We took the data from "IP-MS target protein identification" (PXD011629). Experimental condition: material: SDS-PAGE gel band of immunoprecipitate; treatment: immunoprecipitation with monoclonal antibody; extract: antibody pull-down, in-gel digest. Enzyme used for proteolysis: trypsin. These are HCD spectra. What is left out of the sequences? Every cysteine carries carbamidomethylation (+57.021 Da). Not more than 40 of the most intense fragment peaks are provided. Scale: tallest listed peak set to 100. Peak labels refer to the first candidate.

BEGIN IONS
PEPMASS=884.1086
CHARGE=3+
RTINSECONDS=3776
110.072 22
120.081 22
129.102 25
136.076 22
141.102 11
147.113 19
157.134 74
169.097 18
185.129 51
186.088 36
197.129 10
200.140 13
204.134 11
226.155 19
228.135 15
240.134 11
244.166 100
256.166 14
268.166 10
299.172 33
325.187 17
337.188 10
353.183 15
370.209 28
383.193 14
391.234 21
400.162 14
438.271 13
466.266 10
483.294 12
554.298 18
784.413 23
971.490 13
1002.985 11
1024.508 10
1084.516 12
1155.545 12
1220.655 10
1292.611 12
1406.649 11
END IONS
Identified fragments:
ion	m/z
y1	147.113
y2	244.166
y3	391.234
y4	554.298
y8	1024.508
y9	1155.545
y10	1292.611
y11	1406.649
y17 2+	1002.985
y18 2+	1084.516
b2	185.129
b3	256.166
b4	370.209
b5	483.294
y1-H2O	129.102
y2-H2O	226.155
b4-NH3	353.183
b5-NH3	466.266
a2	157.134
int(AN)	186.088
int(NL-CO)	200.140
int(NL)	228.135
int(GPL)	268.166
int(IAN)	299.172
imm H	110.072
imm F	120.081
imm Y	136.076
Matches:
#1 AIANLYGPLM(+15.99)ALNHMVQQDYFPK (secure, 99%)
Mods: oxidation on M10
Elemental formula: C121H184N30O33S2
Monoisotopic mass: 2649.3084 Da
Bonds covered: 13 of 22
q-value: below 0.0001
Organism: Homo sapiens
Measured neutral mass: 2649.304 Da
Residues whose order the peaks leave open: A1-I2, G7-L12, V16-D19